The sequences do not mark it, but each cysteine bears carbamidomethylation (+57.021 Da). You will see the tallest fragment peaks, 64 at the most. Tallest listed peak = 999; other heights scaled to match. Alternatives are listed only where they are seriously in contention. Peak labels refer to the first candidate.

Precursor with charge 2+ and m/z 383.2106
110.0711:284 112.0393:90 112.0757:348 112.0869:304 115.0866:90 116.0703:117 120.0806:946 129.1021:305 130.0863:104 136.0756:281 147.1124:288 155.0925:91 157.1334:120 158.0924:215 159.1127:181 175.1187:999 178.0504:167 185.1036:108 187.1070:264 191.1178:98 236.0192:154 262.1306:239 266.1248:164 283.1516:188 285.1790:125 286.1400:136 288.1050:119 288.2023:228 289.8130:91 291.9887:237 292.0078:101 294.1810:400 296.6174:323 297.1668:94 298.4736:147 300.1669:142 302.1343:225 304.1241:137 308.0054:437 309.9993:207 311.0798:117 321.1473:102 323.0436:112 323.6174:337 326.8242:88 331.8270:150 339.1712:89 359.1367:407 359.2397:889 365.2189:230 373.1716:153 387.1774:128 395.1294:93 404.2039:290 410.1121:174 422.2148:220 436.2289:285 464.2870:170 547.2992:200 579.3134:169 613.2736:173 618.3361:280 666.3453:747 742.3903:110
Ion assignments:
* 147.11 = y1 +K
* 294.18 = y2 +F
* 365.22 = y3 +A
* 464.29 = y4 +V
* 579.31 = y5 +D
* 666.35 = y6 +S
* 187.11 = b2 +VS
* 302.13 = b3 +D
* 129.10 = y1-H2O
* 130.09 = y1-NH3
* 159.11 = a2
* 286.14 = internal DVA
* 373.17 = internal SDVA
* 120.08 = immonium F
Possible sequences:
1) VSDVAFK 0.85
2) VSADVFK 0.10
More than one peptide fits the precursor and some of the fragments.
Calculated mass: 764.4069 Da; Error: -0.3 ppm; Intensity explained: 29%; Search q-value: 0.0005; Organism: Glycine max; Measured neutral mass: 764.407 Da

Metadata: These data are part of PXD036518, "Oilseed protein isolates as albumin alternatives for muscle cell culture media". Sample details: organism: Glycine max; material: soybean protein isolate; extract: alkaline extraction, acid precipitation, soluble at pH 7.2, ultrafiltration 3 kDa. Protease for the digest: trypsin. Fragmentation by HCD; spectra measured on Orbitrap Exploris 480.